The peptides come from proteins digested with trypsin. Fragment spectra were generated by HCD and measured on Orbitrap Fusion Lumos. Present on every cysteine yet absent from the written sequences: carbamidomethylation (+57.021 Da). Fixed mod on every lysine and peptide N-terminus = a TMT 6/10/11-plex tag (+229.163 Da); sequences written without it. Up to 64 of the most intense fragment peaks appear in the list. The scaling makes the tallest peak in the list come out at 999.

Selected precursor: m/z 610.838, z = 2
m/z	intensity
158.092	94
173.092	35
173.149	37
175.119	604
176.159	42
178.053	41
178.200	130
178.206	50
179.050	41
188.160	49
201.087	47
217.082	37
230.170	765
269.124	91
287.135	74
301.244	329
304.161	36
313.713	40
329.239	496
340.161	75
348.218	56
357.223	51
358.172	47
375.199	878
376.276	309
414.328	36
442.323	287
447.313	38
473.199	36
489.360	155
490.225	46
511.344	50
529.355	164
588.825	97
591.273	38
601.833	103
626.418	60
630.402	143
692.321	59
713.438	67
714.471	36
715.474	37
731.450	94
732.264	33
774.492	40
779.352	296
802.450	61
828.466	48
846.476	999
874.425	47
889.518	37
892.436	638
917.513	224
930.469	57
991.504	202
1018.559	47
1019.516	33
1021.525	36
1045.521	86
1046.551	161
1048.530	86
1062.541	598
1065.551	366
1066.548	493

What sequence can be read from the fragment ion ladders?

Precursor m/z 610.838 at 2+ works out to 1219.661 Da neutral mass.

y ions, from the C-terminus, starting at water plus a proton (19.018):
y1 175.119: +156.101 = R
y2 304.161: +129.042 = E
y3 375.199: +71.038 = A
y4 490.225: +115.026 = D
y5 591.273: +101.048 = T
y6 692.321: +101.048 = T
y7 779.352: +87.031 = S
y8 892.436: +113.084 = L/I
From the last y ion up to MH+: 328.23 = V with the terminal +229.16

b ladder from the N-terminus, baseline proton = 1.007:
b1 329.239: +328.232 = V with the terminal +229.16
b2 442.323: +113.084 = L/I
b3 529.355: +87.032 = S
b4 630.402: +101.047 = T
b5 731.450: +101.048 = T
b6 846.476: +115.026 = D
b7 917.513: +71.037 = A
b8 1046.551: +129.038 = E
Spacing between the final b ion and MH+ minus water: 156.11 = R

Matched peptide: VISTTDAER. Calculated mass: 1219.661 Da. The steps do not tell L from I, so the letters chosen there are not shown by the ladders.

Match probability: 0.99
Peak identities:
158.092,y1-NH3
173.092,int. AE-CO
175.119,y1
201.087,int. AE
217.082,int. TD
230.170,cleaved tag
287.135,y2-NH3
301.244,a1
304.161,y2
329.239,b1
358.172,y3-NH3
375.199,y3
414.328,a2
442.323,b2
473.199,y4-NH3
490.225,y4
511.344,b3-H2O
529.355,b3
591.273,y5
601.833,precursor-H2O++
630.402,b4
692.321,y6
713.438,b5-H2O
731.450,b5
779.352,y7
828.466,b6-H2O
846.476,b6
874.425,y8-H2O
889.518,a7
892.436,y8
917.513,b7
1018.559,a8
1046.551,b8